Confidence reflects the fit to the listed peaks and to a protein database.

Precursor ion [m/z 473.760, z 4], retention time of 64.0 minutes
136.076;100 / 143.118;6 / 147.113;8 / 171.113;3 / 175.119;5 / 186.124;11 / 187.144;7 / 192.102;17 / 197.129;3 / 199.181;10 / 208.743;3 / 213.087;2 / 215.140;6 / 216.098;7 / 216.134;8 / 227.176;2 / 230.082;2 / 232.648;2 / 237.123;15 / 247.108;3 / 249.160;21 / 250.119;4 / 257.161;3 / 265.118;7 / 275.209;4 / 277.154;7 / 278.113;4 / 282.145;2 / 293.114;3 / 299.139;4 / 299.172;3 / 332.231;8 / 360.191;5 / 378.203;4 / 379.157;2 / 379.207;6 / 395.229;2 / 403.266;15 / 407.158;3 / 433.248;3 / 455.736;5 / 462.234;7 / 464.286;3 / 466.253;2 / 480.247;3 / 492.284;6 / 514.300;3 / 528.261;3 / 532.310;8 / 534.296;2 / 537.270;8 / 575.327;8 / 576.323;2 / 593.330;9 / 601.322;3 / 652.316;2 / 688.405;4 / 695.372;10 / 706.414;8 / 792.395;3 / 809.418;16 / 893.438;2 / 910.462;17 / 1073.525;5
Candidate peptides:
* SKYITLIYTNYEAGKK [near certain]
Modifications: none; Elemental formula: C88H138N20O26; Calculated mass: 1891.0091 Da; Share of listed intensity explained: 82%; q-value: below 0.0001; Protein match: glutathione transferase (GSTP1, A0ABI7Z468); Location: 330-345; Measured neutral mass: 1891.011 Da; Stretches of unproven order: S1-K2, Y3-I4
Ions assigned: y(1) (147.113), y(2) (275.209), y(3) (332.231), y(4) (403.266), y(5) (532.310), y(6) (695.372), y(7) (809.418), y(8) (910.462), y(8)++ (455.736), y(9) (1073.525), y(9)++ (537.270), b(2) (216.134), b(4) (492.284), b(5) (593.330), b(6) (706.414), y(5)-H2O (514.300), y(7)-NH3 (792.395), y(8)-NH3 (893.438), y(9)-H2O++ (528.261), b(5)-H2O (575.327), b(6)-H2O (688.405), a(4) (464.286), internal GK (186.124), internal IT-CO (187.144), internal IT-H2O (197.129), internal LI-CO (199.181), internal IT (215.140), internal TN (216.098), internal LI (227.176), internal YT-CO (237.123), internal YT-H2O (247.108), internal YI-CO (249.160), internal NY-CO (250.119), internal AGK (257.161), internal YT (265.118), internal YI (277.154), internal NY (278.113), internal YE (293.114), internal YIT-H2O (360.191), internal YIT (378.203), internal NYE (407.158), immonium Y (136.076)

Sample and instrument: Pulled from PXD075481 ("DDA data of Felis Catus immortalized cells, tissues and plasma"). This sample is of Felis catus origin. Conditions of this sample: material: brain tissue; health: healthy. Proteins were digested with trypsin. Data were collected with HCD fragmentation on Q Exactive HF.